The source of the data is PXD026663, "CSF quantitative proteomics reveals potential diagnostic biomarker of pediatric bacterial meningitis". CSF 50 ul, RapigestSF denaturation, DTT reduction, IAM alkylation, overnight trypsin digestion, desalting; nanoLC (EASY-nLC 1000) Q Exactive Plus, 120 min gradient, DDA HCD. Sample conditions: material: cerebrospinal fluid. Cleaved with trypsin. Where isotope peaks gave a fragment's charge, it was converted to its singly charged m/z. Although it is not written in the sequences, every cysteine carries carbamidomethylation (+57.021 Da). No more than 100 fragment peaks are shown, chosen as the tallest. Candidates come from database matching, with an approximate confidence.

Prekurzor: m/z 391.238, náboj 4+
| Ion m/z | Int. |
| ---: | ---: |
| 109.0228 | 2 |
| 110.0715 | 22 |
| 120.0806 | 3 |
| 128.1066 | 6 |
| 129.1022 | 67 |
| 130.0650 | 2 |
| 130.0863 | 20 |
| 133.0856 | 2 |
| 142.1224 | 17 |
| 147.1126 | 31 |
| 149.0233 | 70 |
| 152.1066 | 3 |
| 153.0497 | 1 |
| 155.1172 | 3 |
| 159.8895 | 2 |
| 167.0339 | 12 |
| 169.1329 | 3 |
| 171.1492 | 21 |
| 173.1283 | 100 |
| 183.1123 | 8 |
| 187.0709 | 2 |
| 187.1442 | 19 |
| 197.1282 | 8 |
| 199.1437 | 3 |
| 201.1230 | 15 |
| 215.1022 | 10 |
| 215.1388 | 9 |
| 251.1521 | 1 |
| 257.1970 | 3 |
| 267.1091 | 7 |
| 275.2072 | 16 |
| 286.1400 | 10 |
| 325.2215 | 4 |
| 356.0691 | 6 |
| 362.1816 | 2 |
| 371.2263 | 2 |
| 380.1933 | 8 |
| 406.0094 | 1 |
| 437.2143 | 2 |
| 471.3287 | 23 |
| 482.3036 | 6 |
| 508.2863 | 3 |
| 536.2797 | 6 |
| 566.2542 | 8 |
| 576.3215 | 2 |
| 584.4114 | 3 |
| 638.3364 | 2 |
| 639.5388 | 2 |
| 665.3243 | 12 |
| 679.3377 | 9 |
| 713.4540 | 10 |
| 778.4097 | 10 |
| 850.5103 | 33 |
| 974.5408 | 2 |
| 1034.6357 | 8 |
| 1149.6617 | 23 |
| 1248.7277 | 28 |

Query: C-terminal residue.
K, lysine.

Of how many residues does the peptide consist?
It has 14 residues.

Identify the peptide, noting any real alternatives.
ITVVDALHEIPVKK
Chance of being right: 0.99

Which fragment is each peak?
147.1126 y1; 275.2072 y2; 471.3287 y4; 584.4114 y5; 713.4540 y6; 850.5103 y7; 482.3036 y8(2+); 1034.6357 y9; 1149.6617 y10; 1248.7277 y11; 215.1388 b2; 129.1022 y1-H2O; 130.0863 y1-NH3; 257.1970 y2-H2O; 197.1282 b2-H2O; 187.1442 a2; 286.1400 internal VDA; 325.2215 internal PVK; 362.1816 internal LHE-H2O; 380.1933 internal LHE; 437.2143 internal DALH; 110.0715 Imm-H

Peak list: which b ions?
b2.

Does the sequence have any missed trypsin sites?
The sequence shows 1: after K13.

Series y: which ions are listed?
y1, y2, y4, y5, y6, y7, y8, y9, y10 and y11.

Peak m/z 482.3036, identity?
That's y8(2+) at m/z 482.3036, in other words the last 8 residues (LHEIPVKK), charge 2+.